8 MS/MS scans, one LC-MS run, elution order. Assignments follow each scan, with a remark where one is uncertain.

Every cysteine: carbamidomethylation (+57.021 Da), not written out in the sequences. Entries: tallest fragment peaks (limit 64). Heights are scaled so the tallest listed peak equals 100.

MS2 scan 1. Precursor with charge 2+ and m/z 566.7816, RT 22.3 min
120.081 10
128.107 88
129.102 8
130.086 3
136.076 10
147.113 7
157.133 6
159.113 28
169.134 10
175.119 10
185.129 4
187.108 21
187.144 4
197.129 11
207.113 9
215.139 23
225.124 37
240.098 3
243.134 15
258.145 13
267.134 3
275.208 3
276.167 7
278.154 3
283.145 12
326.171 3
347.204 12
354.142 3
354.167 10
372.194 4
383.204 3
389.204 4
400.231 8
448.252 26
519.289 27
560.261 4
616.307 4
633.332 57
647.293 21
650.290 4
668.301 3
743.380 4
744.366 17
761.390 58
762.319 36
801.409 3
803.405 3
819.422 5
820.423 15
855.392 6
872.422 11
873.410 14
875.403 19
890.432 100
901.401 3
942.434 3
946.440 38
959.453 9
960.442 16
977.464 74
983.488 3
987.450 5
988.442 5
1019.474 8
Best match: [Acetyl]-ISEQNATATR [85%]
Modified residues: acetylation on the N-terminus; Chemical formula: C45H77N15O19; Protein: Secretion system C-terminal sorting domain-containing protein (Fjoh_0547, A5FMH8); Residues the ladder does not order: none
Peak labels:
* 128.107 = a1
* 175.119 = y1
* 215.139 = a2
* 225.124 = b2-H2O
* 243.134 = b2
* 276.167 = y2
* 347.204 = y3
* 354.167 = b3-H2O
* 372.194 = y7-H2O^2
* 448.252 = y4
* 519.289 = y5
* 616.307 = y6-NH3
* 633.332 = y6
* 743.380 = y7-H2O
* 744.366 = y7-NH3
* 761.390 = y7
* 872.422 = y8-H2O
* 873.410 = y8-NH3
* 890.432 = y8
* 959.453 = y9-H2O
* 960.442 = y9-NH3
* 977.464 = y9

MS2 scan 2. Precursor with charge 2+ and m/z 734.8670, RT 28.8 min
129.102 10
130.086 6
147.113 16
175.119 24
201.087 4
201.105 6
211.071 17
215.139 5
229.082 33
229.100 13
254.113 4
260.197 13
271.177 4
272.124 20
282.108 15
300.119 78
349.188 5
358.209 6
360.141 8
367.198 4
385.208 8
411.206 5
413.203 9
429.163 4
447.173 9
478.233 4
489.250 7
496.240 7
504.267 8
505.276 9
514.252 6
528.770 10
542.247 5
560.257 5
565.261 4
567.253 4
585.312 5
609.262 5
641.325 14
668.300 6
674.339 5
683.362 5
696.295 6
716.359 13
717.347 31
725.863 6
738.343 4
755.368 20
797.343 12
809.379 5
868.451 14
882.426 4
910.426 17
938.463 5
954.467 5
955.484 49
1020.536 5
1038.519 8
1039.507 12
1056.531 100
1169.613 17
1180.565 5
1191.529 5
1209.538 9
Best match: [Acetyl]-EGAITSLNHDEIK [85%]
Modified residues: acetylation on the N-terminus; Chemical formula: C62H101N17O24; Protein: Hypothetical lipoprotein (Fjoh_1393, A5FK44); Residues the ladder does not order: E1-G2, D10-E11
Peak labels:
* 129.102 = y1-H2O
* 130.086 = y1-NH3
* 147.113 = y1
* 201.087 = a2
* 211.071 = b2-H2O
* 215.139 = internal-IT
* 229.082 = b2
* 260.197 = y2
* 272.124 = a3
* 282.108 = b3-H2O
* 300.119 = b3
* 385.208 = a4
* 413.203 = b4
* 496.240 = b5-H2O
* 504.267 = y4
* 514.252 = b5
* 528.770 = y9^2
* 585.312 = y10^2
* 641.325 = y5
* 725.863 = precursor-H2O^2
* 738.343 = y6-NH3
* 755.368 = y6
* 868.451 = y7
* 938.463 = y8-NH3
* 955.484 = y8
* 1038.519 = y9-H2O
* 1039.507 = y9-NH3
* 1056.531 = y9
* 1169.613 = y10
* 1191.529 = b11-H2O
* 1209.538 = b11

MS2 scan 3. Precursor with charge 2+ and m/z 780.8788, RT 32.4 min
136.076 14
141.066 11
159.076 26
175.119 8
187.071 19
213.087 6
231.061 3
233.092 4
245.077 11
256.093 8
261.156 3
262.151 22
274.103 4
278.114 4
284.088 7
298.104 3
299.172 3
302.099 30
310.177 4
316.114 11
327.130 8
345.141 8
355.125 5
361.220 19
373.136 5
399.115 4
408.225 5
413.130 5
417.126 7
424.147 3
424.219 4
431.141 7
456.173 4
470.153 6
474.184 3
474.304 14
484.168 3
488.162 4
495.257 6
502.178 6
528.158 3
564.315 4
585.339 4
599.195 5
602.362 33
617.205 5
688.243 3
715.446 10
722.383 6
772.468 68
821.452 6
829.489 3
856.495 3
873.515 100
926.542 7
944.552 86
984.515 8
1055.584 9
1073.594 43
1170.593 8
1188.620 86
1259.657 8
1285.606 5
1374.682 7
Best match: ADN[Deamidated]ADEATGIQIVSR [99%]
Modified residues: deamidation on N3; Chemical formula: C63H105N19O27; Protein: Chaperonin GroEL (groEL, A5FIV1); Residues the ladder does not order: A1-D2
Peak labels:
* 159.076 = a2
* 175.119 = y1
* 187.071 = b2
* 231.061 = internal-DN[Deamidated]
* 245.077 = internal-DE
* 262.151 = y2
* 274.103 = a3
* 284.088 = b3-H2O
* 298.104 = internal-ADE-H2O
* 299.172 = internal-GIQ
* 302.099 = b3
* 316.114 = internal-ADE
* 345.141 = a4
* 355.125 = b4-H2O
* 361.220 = y3
* 373.136 = b4
* 417.126 = internal-DN[Deamidated]AD
* 431.141 = internal-N[Deamidated]ADE
* 470.153 = b5-H2O
* 474.304 = y4
* 488.162 = b5
* 585.339 = y5-NH3
* 599.195 = b6-H2O
* 602.362 = y5
* 617.205 = b6
* 688.243 = b7
* 715.446 = y6
* 772.468 = y7
* 856.495 = y8-NH3
* 873.515 = y8
* 926.542 = y9-H2O
* 944.552 = y9
* 1055.584 = y10-H2O
* 1073.594 = y10
* 1188.620 = y11
* 1259.657 = y12
* 1374.682 = y13

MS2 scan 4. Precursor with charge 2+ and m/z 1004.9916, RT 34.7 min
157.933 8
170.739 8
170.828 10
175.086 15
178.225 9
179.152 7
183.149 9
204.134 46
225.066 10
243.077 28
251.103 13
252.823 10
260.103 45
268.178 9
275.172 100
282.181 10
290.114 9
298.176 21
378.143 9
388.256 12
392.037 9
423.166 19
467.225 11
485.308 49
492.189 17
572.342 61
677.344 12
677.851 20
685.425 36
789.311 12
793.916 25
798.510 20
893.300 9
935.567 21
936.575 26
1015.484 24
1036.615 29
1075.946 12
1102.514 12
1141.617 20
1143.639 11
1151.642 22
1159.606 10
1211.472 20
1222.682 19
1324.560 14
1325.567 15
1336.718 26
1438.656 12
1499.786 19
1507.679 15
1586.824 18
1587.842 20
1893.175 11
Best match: GW[Oxidation]YSYNADTHIISPIAGK [75%]
Peak labels:
* 204.134 = y2
* 251.103 = internal-YS
* 260.103 = b2
* 275.172 = y3
* 282.181 = internal-PIA
* 298.176 = internal-ISP
* 388.256 = y4
* 423.166 = b3
* 467.225 = internal-DTHI
* 485.308 = y5
* 492.189 = b4-H2O
* 572.342 = y6
* 685.425 = y7
* 793.916 = y15^2
* 798.510 = y8
* 935.567 = y9
* 1036.615 = y10
* 1151.642 = y11
* 1211.472 = b10
* 1222.682 = y12
* 1324.560 = b11
* 1325.567 = b11 isotope
* 1336.718 = y13
* 1499.786 = y14
* 1586.824 = y15

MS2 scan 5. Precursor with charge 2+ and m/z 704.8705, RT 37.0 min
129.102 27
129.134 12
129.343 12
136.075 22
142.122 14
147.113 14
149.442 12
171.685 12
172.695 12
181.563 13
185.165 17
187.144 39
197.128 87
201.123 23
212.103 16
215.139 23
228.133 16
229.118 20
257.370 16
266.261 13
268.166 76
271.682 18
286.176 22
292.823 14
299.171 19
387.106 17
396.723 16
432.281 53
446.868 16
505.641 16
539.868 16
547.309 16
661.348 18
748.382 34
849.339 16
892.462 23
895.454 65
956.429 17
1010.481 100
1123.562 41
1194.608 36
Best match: LTALDFSNN[Deamidated]TALK [98%]
Modified residues: deamidation on N9; Chemical formula: C62H101N15O22; Protein: Secretion system C-terminal sorting domain-containing protein (Fjoh_1188, A5FKP5); Residues the ladder does not order: L1-T2, F6-S7, T10-L12
Peak labels:
* 129.102 = y1-H2O
* 147.113 = y1
* 187.144 = a2
* 197.128 = b2-H2O
* 201.123 = internal-LD-CO
* 215.139 = b2
* 229.118 = internal-LD
* 268.166 = b3-H2O
* 286.176 = b3
* 432.281 = y4
* 547.309 = y5
* 748.382 = b7
* 895.454 = y8
* 1010.481 = y9
* 1123.562 = y10
* 1194.608 = y11

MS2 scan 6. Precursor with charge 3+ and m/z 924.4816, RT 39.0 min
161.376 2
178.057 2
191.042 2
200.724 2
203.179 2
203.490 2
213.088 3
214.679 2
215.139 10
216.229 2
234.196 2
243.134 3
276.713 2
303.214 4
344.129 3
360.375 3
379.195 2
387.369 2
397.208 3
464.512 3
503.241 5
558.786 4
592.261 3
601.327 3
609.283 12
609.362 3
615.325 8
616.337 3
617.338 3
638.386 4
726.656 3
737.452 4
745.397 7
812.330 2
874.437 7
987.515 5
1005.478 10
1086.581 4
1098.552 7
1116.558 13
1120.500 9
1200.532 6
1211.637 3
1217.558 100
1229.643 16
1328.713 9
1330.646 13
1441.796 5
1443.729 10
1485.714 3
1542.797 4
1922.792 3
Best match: EIGYEKPVGE[Methyl]LVLLPDMEQQGEKR [55%]; else EIGYE[Methyl]KPVGELVLLPDMEQQGEKR [20%]; else EIGYEK[Methyl]PVGELVLLPDMEQQGEKR [15%]
Protein: Peptidase family M4, thermolysin (Fjoh_0886, A5FLJ5)
Peak labels, taking the likeliest candidate:
* 213.088 = internal-PD
* 215.139 = a2
* 243.134 = b2
* 303.214 = y2
* 344.129 = internal-PDM
* 397.208 = internal-PVGE[Methyl]
* 503.241 = y8^2
* 558.786 = b10^2
* 592.261 = b5
* 609.283 = y10^2
* 609.362 = internal-PVGE[Methyl]LV
* 615.325 = b11^2
* 617.338 = y5
* 745.397 = y6
* 874.437 = y7
* 1005.478 = y8
* 1098.552 = b10-H2O
* 1116.558 = b10
* 1120.500 = y9
* 1200.532 = y10-NH3
* 1211.637 = b11-H2O
* 1217.558 = y10
* 1229.643 = b11
* 1328.713 = b12
* 1330.646 = y11
* 1441.796 = b13
* 1443.729 = y12
* 1542.797 = y13

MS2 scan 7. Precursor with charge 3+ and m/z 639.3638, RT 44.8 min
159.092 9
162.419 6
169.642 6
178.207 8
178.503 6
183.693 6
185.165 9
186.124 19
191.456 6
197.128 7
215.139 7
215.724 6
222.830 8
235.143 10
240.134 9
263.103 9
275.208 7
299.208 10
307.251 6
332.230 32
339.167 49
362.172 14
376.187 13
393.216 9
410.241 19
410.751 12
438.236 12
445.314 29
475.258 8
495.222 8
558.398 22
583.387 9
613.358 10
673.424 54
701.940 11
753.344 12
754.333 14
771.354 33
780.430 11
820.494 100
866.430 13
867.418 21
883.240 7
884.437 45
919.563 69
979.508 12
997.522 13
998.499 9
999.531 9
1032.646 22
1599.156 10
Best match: [Acetyl]-NDLEKEIIVFDILGKK [85%]
Modified residues: acetylation on the N-terminus; Chemical formula: C88H146N20O27; Protein: Secretion system C-terminal sorting domain-containing protein (Fjoh_0547, A5FMH8); Residues the ladder does not order: N1-E4, K5-E6
Peak labels:
* 186.124 = internal-GK
* 263.103 = internal-FD
* 275.208 = y2
* 299.208 = internal-LGK
* 332.230 = y3
* 362.172 = internal-VFD
* 376.187 = internal-FDI
* 410.751 = y7^2
* 445.314 = y4
* 475.258 = internal-IVFD
* 558.398 = y5
* 673.424 = y6
* 701.940 = y12^2
* 753.344 = b6-H2O
* 754.333 = b6-NH3
* 771.354 = b6
* 820.494 = y7
* 866.430 = b7-H2O
* 867.418 = b7-NH3
* 884.437 = b7
* 919.563 = y8
* 979.508 = b8-H2O
* 997.522 = b8
* 1032.646 = y9

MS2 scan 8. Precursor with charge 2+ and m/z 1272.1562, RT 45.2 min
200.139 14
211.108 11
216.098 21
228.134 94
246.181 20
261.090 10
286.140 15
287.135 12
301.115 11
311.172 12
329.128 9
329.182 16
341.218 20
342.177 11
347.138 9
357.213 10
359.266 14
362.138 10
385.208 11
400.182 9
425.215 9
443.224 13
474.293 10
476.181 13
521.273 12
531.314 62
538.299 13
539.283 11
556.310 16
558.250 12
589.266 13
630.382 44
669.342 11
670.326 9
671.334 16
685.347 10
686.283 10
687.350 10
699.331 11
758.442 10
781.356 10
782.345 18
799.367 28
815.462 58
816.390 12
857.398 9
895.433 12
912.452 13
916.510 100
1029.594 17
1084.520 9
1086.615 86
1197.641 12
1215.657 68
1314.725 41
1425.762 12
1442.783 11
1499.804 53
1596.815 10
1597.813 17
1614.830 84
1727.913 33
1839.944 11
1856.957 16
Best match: LNLNTMELN[Deamidated]GQVEGITGQVGDIVK [99%]
Modified residues: deamidation on N9; Chemical formula: C108H183N29O39S; Protein: PKD domain containing protein (Fjoh_1410, A5FK25); Residues the ladder does not order: L1-N2, N4-T5, V23-K24
Peak labels:
* 200.139 = a2
* 211.108 = b2-NH3
* 216.098 = internal-NT
* 228.134 = b2
* 246.181 = y2
* 261.090 = internal-ME
* 286.140 = internal-LN[Deamidated]G
* 287.135 = internal-TGQ
* 301.115 = internal-N[Deamidated]GQ
* 311.172 = internal-LNT-H2O
* 329.128 = internal-NTM-H2O
* 329.182 = internal-LNT
* 341.218 = b3
* 342.177 = internal-NLN
* 347.138 = internal-NTM
* 359.266 = y3
* 362.138 = internal-TME
* 385.208 = internal-VGDI
* 400.182 = internal-N[Deamidated]GQV
* 443.224 = internal-NLNT
* 474.293 = y4
* 476.181 = internal-NTME
* 531.314 = y5
* 538.299 = b5-H2O
* 539.283 = b5-NH3
* 556.310 = b5
* 630.382 = y6
* 669.342 = b6-H2O
* 670.326 = b6-NH3
* 687.350 = b6
* 758.442 = y7
* 799.367 = b7-NH3
* 815.462 = y8
* 816.390 = b7
* 912.452 = b8-NH3
* 916.510 = y9
* 1029.594 = y10
* 1086.615 = y11
* 1197.641 = y12-H2O
* 1215.657 = y12
* 1314.725 = y13
* 1425.762 = y14-NH3
* 1442.783 = y14
* 1499.804 = y15
* 1596.815 = y16-H2O
* 1597.813 = y16-NH3
* 1614.830 = y16
* 1727.913 = y17
* 1839.944 = y18-NH3
* 1856.957 = y18

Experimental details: The sample was sourced from Flavobacterium johnsoniae UW101. Conditions of this sample: strain: UW101; extract: SDS-PAGE gel bands, trypsin digest. The digest was prepared with trypsin. Run on Orbitrap Fusion Lumos.